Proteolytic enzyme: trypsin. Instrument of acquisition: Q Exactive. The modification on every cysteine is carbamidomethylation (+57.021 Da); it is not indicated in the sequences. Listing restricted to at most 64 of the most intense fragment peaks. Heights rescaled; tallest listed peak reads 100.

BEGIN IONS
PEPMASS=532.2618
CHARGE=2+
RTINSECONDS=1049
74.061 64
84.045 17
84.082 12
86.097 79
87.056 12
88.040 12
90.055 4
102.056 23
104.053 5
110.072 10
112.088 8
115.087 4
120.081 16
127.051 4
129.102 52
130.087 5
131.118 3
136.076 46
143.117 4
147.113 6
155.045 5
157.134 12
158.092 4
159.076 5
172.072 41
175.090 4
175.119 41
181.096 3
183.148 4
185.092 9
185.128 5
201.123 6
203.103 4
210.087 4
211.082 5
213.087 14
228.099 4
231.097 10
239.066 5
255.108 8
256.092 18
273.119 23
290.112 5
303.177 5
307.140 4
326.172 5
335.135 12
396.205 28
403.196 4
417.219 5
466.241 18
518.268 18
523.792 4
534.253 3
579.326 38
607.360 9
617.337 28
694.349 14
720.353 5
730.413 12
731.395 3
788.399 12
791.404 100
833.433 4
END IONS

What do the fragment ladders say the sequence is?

Precursor neutral mass is 1062.509 Da (m/z 532.2618, charge state 2+).

y series, C-terminal residue first, counted from water plus a proton (19.018):
y1 175.119: +156.101 = R
y ion 303.177: +128.058 = a gap (could be Q, or A + G, in either order)
y ion 466.241: +163.064 = Y
y ion 579.326: +113.085 = L/I
y ion 694.349: +115.023 = D
y ion 791.404: +97.055 = P
MH+ - last y ion: 272.11 = an unassigned stretch

b series, N-terminal residue first, counted from a proton (1.007):
b2 172.072: +171.065 = a gap (could be G + N, in either order)
b3 273.119: +101.047 = T

The steps fix [171.065 Da]TPDLY[128.058 Da]R, where a mass stands for residues that they leave open. Any L could be I.

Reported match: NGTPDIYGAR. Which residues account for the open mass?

171.065 Da is NG, whose residues add up to 171.064.
128.058 Da is GA, whose residues add up to 128.059.
Calculated mass 1062.509 Da; observed 1062.509 Da.

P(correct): 0.99
Ions assigned:
mz,ion
74.061,imm T
86.097,imm L/I
87.056,a1
88.040,imm D
112.088,imm R-17
136.076,imm Y
155.045,b2-17
158.092,y1-17
159.076,internal GT
172.072,b2
175.119,y1
185.092,internal PD-28
213.087,internal PD
255.108,b3-18
256.092,b3-17
273.119,b3
303.177,y3
326.172,internal PDI
396.205,y7^2+
466.241,y4
579.326,y5
694.349,y6
791.404,y7